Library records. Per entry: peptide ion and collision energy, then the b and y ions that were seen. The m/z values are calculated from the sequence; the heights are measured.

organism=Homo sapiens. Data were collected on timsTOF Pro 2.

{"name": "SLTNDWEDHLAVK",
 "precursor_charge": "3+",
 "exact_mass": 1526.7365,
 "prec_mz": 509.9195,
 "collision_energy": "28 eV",
 "mz_values": [317.218, 430.302, 499.259, 556.772, 567.361, 613.794, 641.789, 664.318, 682.388, 717.320, 811.431, 997.510, 1112.537],
 "intensity_values": [518, 999, 839, 493, 308, 419, 123, 493, 493, 641, 863, 123, 123],
 "assignment": ["y3", "y4", "y8 2+", "y9 2+", "y5", "y10 2+", "b11 2+", "y11 2+", "y6", "b6", "y7", "y8", "y9"]}

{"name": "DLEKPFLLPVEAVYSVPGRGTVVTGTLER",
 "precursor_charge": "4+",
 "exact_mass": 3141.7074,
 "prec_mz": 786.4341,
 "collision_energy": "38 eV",
 "mz_values": [358.161, 388.219, 422.234, 478.776, 486.256, 518.293, 527.303, 575.315, 576.837, 594.838, 623.349, 641.358, 671.875, 676.362, 676.877, 721.410, 726.411, 730.377, 764.926, 843.461, 846.457, 895.992, 931.510, 949.519, 956.545, 975.547, 996.031, 1032.568, 1045.566, 1094.092, 1152.666, 1245.691, 1329.237, 1352.746],
 "intensity_values": [62, 62, 314, 469, 351, 407, 321, 364, 345, 284, 351, 80, 530, 166, 253, 240, 284, 62, 561, 647, 987, 339, 160, 271, 999, 136, 302, 210, 296, 327, 278, 62, 68, 68],
 "assignment": ["b3", "y7 2+", "b7 2+", "b8 2+", "b4", "y4", "b9 2+", "y5", "b10 2+", "y11 2+", "y12 2+", "b11 2+", "y13 2+", "y6", "b12 2+", "y14 2+", "b13 2+", "b6", "y15 2+", "b7", "y16 2+", "y17 2+", "y18 2+", "b17 2+", "b8", "y9", "y19 2+", "y10", "y20 2+", "y21 2+", "b10", "y12", "y25 2+", "b12"]}

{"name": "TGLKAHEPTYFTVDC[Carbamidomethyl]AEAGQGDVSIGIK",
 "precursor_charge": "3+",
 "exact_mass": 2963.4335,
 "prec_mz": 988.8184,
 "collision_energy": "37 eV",
 "mz_values": [317.218, 400.255, 417.727, 517.334, 549.783, 587.309, 608.352, 616.403, 623.317, 673.841, 702.843, 723.375, 731.430, 737.394, 760.357, 788.451, 860.415, 860.904, 896.422, 916.510, 960.943, 973.531, 996.462, 1024.973, 1044.568, 1089.002, 1114.531, 1117.513, 1173.611, 1175.026, 1224.560, 1244.648, 1245.626, 1247.581, 1268.076, 1324.619, 1346.674, 1353.129, 1445.742, 1519.706, 1560.769],
 "intensity_values": [833, 404, 630, 666, 262, 452, 380, 309, 131, 571, 262, 357, 333, 297, 309, 619, 274, 892, 440, 476, 321, 155, 999, 523, 535, 987, 309, 297, 119, 262, 143, 119, 131, 262, 523, 143, 131, 131, 321, 333, 250],
 "assignment": ["y3", "b4", "b8 2+", "y5", "b10 2+", "y12 2+", "b6", "y6", "b11 2+", "b12 2+", "y14 2+", "b13 2+", "y7", "b7", "y15 2+", "y8", "y17 2+", "b15 2+", "b16 2+", "y9", "b17 2+", "y10", "b18 2+", "b19 2+", "y11", "b20 2+", "y21 2+", "b21 2+", "y12", "b22 2+", "b23 2+", "y13", "b11", "y23 2+", "b24 2+", "b25 2+", "b12", "b26 2+", "b13", "y15", "b14"]}

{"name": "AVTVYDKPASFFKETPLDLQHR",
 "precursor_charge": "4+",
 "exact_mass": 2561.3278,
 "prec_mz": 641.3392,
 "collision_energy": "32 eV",
 "mz_values": [312.178, 334.677, 391.219, 439.746, 440.236, 490.270, 553.320, 618.838, 649.319, 668.347, 781.432, 809.423, 844.941, 878.484, 893.468, 957.515, 979.532, 1005.515, 1096.560, 1108.575, 1383.738],
 "intensity_values": [658, 270, 588, 576, 129, 858, 787, 411, 635, 588, 764, 494, 259, 976, 129, 599, 259, 999, 118, 129, 141],
 "assignment": ["y2", "y5 2+", "y6 2+", "y7 2+", "y3", "y8 2+", "y4", "y10 2+", "b6", "y5", "y6", "y13 2+", "y14 2+", "y7", "y15 2+", "y16 2+", "y8", "b18 2+", "y18 2+", "y9", "y11"]}

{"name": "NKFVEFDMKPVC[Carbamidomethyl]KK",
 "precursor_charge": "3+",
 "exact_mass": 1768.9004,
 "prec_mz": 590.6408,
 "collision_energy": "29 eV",
 "mz_values": [243.145, 275.208, 390.214, 435.238, 445.751, 489.282, 576.799, 618.325, 631.360, 641.320, 690.854, 759.455, 764.389, 765.393, 812.405, 880.420, 1011.460, 1152.590],
 "intensity_values": [609, 490, 999, 390, 230, 110, 230, 659, 639, 430, 460, 110, 919, 480, 839, 230, 210, 500],
 "assignment": ["b2", "y2", "b3", "y3", "y7 2+", "b4", "y9 2+", "b5", "y5", "y10 2+", "y11 2+", "y6", "y12 2+", "b6", "b13 2+", "b7", "b8", "y9"]}

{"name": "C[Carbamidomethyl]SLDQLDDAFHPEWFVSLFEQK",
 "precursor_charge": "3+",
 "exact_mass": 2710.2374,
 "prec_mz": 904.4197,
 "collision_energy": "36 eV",
 "mz_values": [248.070, 275.171, 361.154, 404.214, 476.181, 551.282, 604.240, 651.775, 664.366, 700.301, 705.359, 717.324, 751.398, 773.888, 850.467, 857.862, 882.941, 940.454, 947.378, 997.535, 997.968, 1018.415, 1054.510, 1118.539, 1176.053, 1219.044, 1232.595, 1276.111, 1302.542, 1312.657],
 "intensity_values": [622, 94, 547, 622, 405, 547, 104, 141, 132, 500, 198, 104, 443, 217, 94, 434, 198, 452, 104, 198, 547, 509, 528, 94, 999, 302, 94, 339, 94, 94],
 "assignment": ["b2", "y2", "b3", "y3", "b4", "y4", "b5", "b11 2+", "y5", "b12 2+", "y11 2+", "b6", "y6", "y12 2+", "y7", "b14 2+", "y14 2+", "y15 2+", "b8", "y8", "y16 2+", "b9", "y17 2+", "y18 2+", "y19 2+", "b20 2+", "y20 2+", "y21 2+", "b11", "y10"]}

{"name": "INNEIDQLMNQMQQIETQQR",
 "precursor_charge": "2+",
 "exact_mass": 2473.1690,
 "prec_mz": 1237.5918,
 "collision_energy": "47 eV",
 "mz_values": [303.178, 431.236, 471.220, 532.284, 584.304, 661.326, 699.331, 774.410, 827.389, 902.469, 940.473, 1030.528, 1071.514, 1161.568, 1185.557, 1289.627, 1313.615, 1403.670, 1444.656, 1534.710, 1572.714, 1647.794],
 "intensity_values": [410, 999, 315, 807, 534, 493, 739, 766, 164, 205, 287, 137, 150, 164, 287, 164, 287, 315, 315, 137, 410, 274],
 "assignment": ["y2", "y3", "b4", "y4", "b5", "y5", "b6", "y6", "b7", "y7", "b8", "y8", "b9", "y9", "b10", "y10", "b11", "y11", "b12", "y12", "b13", "y13"]}

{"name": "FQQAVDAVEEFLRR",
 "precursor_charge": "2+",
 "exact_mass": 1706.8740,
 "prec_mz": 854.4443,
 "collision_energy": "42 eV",
 "mz_values": [276.134, 404.193, 475.230, 574.298, 591.373, 689.325, 720.415, 760.362, 849.458, 859.431, 948.526, 1019.563, 1134.590, 1233.659, 1304.696, 1533.770],
 "intensity_values": [945, 364, 446, 149, 135, 486, 486, 999, 338, 405, 364, 324, 513, 567, 621, 149],
 "assignment": ["b2", "b3", "b4", "b5", "y4", "b6", "y5", "b7", "y6", "b8", "y7", "y8", "y9", "y10", "y11", "b13"]}

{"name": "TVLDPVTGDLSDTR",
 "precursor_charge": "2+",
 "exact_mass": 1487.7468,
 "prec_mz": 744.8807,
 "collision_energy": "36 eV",
 "mz_values": [201.123, 276.167, 314.207, 391.194, 429.234, 478.226, 526.287, 591.310, 625.356, 706.337, 726.403, 763.358, 864.406, 963.474, 1060.527, 1175.554, 1288.638],
 "intensity_values": [392, 196, 529, 72, 895, 548, 294, 235, 170, 78, 340, 516, 287, 261, 999, 385, 189],
 "assignment": ["b2", "y2", "b3", "y3", "b4", "y4", "b5", "y5", "b6", "y6", "b7", "y7", "y8", "y9", "y10", "y11", "y12"]}

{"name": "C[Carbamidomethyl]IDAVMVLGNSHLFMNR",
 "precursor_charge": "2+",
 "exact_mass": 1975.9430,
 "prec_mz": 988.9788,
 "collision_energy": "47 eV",
 "mz_values": [389.149, 420.202, 460.186, 559.254, 567.271, 680.355, 690.295, 789.363, 902.447, 904.446, 1018.489, 1075.510, 1188.594, 1287.663, 1418.703],
 "intensity_values": [704, 999, 461, 563, 423, 384, 730, 500, 589, 128, 128, 128, 320, 461, 371],
 "assignment": ["b3", "y3", "b4", "b5", "y4", "y5", "b6", "b7", "b8", "y7", "y8", "y9", "y10", "y11", "y12"]}